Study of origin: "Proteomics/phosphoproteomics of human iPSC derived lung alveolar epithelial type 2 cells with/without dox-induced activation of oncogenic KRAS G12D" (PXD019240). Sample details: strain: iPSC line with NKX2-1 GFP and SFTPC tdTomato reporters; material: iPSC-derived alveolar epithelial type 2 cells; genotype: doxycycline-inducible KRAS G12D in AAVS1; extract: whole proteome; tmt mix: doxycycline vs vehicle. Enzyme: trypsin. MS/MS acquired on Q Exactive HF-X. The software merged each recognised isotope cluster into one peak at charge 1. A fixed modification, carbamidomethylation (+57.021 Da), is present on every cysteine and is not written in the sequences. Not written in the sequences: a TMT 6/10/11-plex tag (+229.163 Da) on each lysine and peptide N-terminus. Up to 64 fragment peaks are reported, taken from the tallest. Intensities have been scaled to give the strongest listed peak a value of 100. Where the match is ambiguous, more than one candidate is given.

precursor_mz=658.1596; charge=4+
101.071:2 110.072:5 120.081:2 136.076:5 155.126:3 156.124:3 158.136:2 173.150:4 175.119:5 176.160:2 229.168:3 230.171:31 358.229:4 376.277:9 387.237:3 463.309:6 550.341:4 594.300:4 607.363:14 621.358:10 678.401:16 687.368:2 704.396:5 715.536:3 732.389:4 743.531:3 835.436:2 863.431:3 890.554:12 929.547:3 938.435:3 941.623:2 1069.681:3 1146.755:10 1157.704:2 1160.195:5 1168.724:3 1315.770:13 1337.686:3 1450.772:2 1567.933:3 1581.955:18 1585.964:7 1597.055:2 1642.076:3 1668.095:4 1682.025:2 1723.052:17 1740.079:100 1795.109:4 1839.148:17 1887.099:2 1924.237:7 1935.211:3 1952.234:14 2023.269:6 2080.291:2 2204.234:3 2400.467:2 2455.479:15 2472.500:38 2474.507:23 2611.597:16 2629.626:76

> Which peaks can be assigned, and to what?
376.277,y1
463.309,y2
550.341,y3
607.363,y4
678.401,y5
890.554,y7
1887.099,y14
743.531,b2
1168.724,b6
1740.079,b9
1839.148,b10
1952.234,b11
2023.269,b12
2080.291,b13
387.237,y6-H2O++
1723.052,b9-NH3
1935.211,b11-NH3
715.536,a2
1924.237,a11
2629.626,parent
101.071,Imm-Q
230.171,cleaved tag

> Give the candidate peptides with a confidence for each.
RKPQAEKVDVIAGSSK (99%)

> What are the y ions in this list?
y1, y2, y3, y4, y5, y7 and y14.